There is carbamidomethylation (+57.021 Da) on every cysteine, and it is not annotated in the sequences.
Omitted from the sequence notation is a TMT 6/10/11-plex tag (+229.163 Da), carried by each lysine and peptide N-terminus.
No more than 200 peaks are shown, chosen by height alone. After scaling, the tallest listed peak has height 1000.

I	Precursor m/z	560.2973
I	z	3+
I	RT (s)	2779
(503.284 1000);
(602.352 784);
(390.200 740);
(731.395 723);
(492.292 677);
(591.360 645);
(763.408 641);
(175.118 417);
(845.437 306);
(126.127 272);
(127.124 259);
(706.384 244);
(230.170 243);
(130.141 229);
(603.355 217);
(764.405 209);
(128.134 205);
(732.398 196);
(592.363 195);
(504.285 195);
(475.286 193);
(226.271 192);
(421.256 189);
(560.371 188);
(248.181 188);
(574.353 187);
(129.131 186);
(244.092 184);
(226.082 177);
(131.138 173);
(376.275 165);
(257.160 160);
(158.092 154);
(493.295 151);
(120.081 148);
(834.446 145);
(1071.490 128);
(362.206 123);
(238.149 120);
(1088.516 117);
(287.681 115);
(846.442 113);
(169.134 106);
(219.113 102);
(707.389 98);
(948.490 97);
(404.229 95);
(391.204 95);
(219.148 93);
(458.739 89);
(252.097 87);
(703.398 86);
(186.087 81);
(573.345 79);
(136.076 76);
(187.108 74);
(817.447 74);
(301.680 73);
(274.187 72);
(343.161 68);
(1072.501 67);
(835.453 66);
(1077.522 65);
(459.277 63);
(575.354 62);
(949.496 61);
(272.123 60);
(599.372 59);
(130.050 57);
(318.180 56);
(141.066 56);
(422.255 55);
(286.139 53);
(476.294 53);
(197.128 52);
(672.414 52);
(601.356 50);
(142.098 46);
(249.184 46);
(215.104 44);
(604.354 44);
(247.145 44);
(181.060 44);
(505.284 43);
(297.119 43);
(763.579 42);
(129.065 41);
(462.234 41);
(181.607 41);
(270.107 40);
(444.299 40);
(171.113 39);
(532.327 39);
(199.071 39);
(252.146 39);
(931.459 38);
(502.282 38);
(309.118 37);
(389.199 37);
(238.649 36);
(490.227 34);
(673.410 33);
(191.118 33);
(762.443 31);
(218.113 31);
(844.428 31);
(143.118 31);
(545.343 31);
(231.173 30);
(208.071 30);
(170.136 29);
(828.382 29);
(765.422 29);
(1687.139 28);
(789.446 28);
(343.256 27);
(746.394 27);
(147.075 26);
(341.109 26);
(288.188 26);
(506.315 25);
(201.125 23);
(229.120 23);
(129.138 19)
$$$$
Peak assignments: 175.118 (y1 +R), 274.187 (y2 +V), 421.256 (y3 +F), 492.292 (y4 +A), 591.360 (y5 +V), 706.384 (y6 +D), 763.408 (y7 +G), 834.446 (y8 +A), 948.490 (y9 +N), 1077.522 (y10 +E), 390.200 (b1 +C), 503.284 (b2 +L), 602.352 (b3 +V), 731.395 (b4 +E), 845.437 (b5 +N), 1088.516 (b8 +AGD), 158.092 (y1-NH3), 257.160 (y2-NH3), 404.229 (y3-NH3), 931.459 (y9-NH3), 1071.490 (b8-NH3), 362.206 (a1), 475.286 (a2), 574.353 (a3), 703.398 (a4), 817.447 (a5), 129.065 (AG internal), 143.118 (VA-CO internal), 171.113 (VA internal), 186.087 (NA internal), 187.108 (DV-CO internal), 191.118 (AF-CO internal), 215.104 (DV internal), 219.113 (AF internal), 219.148 (FV-CO internal), 226.082 (EN-H2O internal), 244.092 (EN internal), 247.145 (FV internal), 272.123 (GDV internal), 286.139 (DVA internal), 318.180 (VAF internal), 343.161 (VEN internal), 120.081 (imm(F)), 230.170 (whole tag), 126.127 (tag reporter), 127.124 (tag reporter), 128.134 (tag reporter), 129.131 (tag reporter), 129.138 (tag reporter), 130.141 (tag reporter), 131.138 (tag reporter), 231.173 (whole tag M+1), 391.204 (b1 M+1), 476.294 (a2 M+1), 493.295 (y4 M+1), 504.285 (b2 M+1), 505.284 (b2 M+2), 575.354 (a3 M+1), 592.363 (y5 M+1), 603.355 (b3 M+1), 604.354 (b3 M+2), 707.389 (y6 M+1), 732.398 (b4 M+1), 764.405 (y7 M+1), 835.453 (y8 M+1), 846.442 (b5 M+1), 949.496 (y9 M+1), 1072.501 (b8-NH3 M+1)
Ranked matches:
1) CLVENAGDVAFVR	0.99
Mods: only the fixed ones
Formula: C70[13C]4H120N19[15N]O22S
Theoretical neutral mass: 1677.8711 Da
Mass error: -0.6 ppm
Bond coverage: 12 of 12
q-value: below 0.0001
From protein: Melanotransferrin (MELTF, P08582)
Location: 562-574
Measured neutral mass: 1677.870 Da
Residues the ladder does not order: none

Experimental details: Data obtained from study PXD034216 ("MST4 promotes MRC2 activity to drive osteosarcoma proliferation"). The sample analysed here came from Homo sapiens. Conditions of this sample: strain: SaOS-2; material: osteosarcoma cells; tmt mix: MST4 overexpression and empty vector control, three replicates each. The digesting enzyme was trypsin. MS/MS on Orbitrap Fusion, fragmentation by HCD.